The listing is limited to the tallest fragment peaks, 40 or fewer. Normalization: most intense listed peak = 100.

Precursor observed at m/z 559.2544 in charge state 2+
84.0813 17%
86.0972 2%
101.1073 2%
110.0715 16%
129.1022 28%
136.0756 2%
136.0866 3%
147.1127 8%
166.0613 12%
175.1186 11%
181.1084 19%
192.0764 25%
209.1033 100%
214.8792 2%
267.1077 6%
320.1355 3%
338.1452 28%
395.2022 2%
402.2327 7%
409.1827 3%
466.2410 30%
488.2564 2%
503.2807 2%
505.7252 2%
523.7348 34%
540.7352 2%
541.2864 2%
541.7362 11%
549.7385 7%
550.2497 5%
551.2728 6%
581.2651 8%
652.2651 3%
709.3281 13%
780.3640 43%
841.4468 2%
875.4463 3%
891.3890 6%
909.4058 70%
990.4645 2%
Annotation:
- 110.0715: H immonium
- 136.0756: Y immonium
- 175.1186: y1
- 181.1084: a2
- 209.1033: b2
- 267.1077: internal-HE
- 320.1355: b3-H2O
- 338.1452: b3
- 395.2022: y3
- 409.1827: b4
- 466.2410: y4
- 523.7348: y9(2+)
- 550.2497: precursor-H2O(2+)
- 581.2651: y5
- 652.2651: b6
- 709.3281: y6
- 780.3640: y7
- 891.3890: y8-H2O
- 909.4058: y8
Candidate sequences: {"AHEAQDAGYR": "99%"}
Calculated mass: 1116.4948 Da
Precursor error: -0.5 ppm
Matched intensity: 73%
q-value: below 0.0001
Protein: Serine/threonine-protein phosphatase (100118015, A0A7M7IWT6)
Position in protein: 279-288
Protein's organism: Nasonia vitripennis
Measured neutral mass: 1116.494 Da
Order not fixed by the main ion series: G8-Y9

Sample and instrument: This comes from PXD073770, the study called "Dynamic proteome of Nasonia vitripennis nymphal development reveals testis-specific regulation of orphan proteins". The biological source of the sample is Nasonia vitripennis. The protease here was trypsin. Spectra were acquired on Q Exactive HF.